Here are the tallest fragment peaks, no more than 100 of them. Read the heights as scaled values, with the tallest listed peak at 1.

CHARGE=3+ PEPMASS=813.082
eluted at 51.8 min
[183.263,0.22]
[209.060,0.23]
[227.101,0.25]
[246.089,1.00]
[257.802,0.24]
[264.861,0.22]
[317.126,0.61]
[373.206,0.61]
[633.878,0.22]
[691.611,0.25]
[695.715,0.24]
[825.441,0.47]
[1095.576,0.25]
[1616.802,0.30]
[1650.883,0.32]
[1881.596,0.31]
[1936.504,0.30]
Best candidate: MNATQIEPTATLAHLQESKPEK
Match probability: 60%
Alternative assignments: none
Peak annotations: 246.09 b2, 317.13 b3, 373.21 y3, 825.44 y15(2+), 1095.58 y9, 227.10 EP internal

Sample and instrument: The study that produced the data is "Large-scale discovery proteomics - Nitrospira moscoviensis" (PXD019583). This sample is of Nitrospira moscoviensis origin. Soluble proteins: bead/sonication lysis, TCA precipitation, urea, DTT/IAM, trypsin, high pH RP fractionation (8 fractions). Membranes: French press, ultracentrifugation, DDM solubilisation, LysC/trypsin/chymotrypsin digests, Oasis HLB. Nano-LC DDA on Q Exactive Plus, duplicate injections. Sample details: run type: fraction series; strain: M-1; genome: NZ_CP011801.1; material: cells; medium: NOB mineral salts medium with nitrite; setting: membrane bioreactor, steady state; extract: soluble protein fraction, high pH reversed-phase fractionated; fraction: high pH fraction 8. The proteins had been digested by trypsin.